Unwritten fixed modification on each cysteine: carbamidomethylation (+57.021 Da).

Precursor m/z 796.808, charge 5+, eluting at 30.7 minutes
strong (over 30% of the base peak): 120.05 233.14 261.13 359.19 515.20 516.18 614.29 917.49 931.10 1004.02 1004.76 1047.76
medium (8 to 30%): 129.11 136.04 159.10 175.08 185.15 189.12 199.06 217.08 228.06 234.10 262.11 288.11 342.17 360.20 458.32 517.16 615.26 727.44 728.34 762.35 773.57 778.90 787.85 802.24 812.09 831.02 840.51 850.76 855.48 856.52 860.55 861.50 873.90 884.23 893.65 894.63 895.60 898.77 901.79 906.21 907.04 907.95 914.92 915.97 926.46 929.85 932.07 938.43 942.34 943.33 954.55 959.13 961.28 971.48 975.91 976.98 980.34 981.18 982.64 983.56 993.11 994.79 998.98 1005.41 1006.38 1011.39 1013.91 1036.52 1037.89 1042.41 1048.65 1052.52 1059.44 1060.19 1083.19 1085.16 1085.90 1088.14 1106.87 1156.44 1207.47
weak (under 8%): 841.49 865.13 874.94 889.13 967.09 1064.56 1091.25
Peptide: FIVSDTAAHIVNTWRPSTQNM[Oxidation]AHVMNAMLIVGVPSR 70%; or FIVSDTAAHIVNTWRPSTQNMAHVM[Oxidation]NAMLIVGVPSR 25%
Organism: Drosophila melanogaster | Precursor neutral mass: 3979.004 Da
Fragment assignments, assuming the first:
233.14	a2
515.20	y5
1004.02	b27³⁺
614.29	y6
120.05	imm(F)
1047.76	b28³⁺
261.13	b2
359.19	y3
516.18	y5 isotope
727.44	y7
615.26	y6 isotope
998.98	b18²⁺
840.51	y8
342.17	b3-H2O or y3-NH3
262.11	y2
728.34	y7 isotope
458.32	y4
175.08	y1
159.10	imm(W)
971.48	y9
954.55	y9-NH3
841.49	y8 isotope

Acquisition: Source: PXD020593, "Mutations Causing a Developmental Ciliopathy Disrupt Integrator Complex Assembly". Species in the dataset: Drosophila melanogaster and Homo sapiens. Recorded for this sample: strain: S2. enzyme=trypsin. Source instrument: Orbitrap Fusion. MS2 resolution: low (0.5 m/z tolerance).